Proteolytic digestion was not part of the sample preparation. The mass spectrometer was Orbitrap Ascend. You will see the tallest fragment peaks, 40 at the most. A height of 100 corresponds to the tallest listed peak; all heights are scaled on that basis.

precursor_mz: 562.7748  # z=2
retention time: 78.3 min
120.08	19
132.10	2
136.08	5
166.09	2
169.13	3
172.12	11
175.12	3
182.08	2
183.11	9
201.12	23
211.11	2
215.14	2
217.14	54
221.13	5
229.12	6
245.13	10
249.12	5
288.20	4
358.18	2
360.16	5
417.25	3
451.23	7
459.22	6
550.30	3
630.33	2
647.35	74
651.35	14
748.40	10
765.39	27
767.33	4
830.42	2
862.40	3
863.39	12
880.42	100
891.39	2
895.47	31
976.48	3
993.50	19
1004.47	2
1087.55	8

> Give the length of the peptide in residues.
Residues: 9.

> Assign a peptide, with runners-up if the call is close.
* MLDNSFERL, probability 99%

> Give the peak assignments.
y7 at 880.42, a2 at 217.14, y6 at 765.39, y8 at 993.50, immonium F at 120.08, y5 at 651.35, y7-NH3 at 863.39, b2 at 245.13, b3 at 360.16, y2 at 288.20, y3 at 417.25, y7-H2O at 862.40, y8-NH3 at 976.48, y1 at 132.10
Probably co-isolated: EVFTPVFER/2 at m/z 562.29, with y1 at 175.12, b2 at 229.12, y3 at 451.23, y4 at 550.30, y5 at 647.35, y6 at 748.40, y7 at 895.47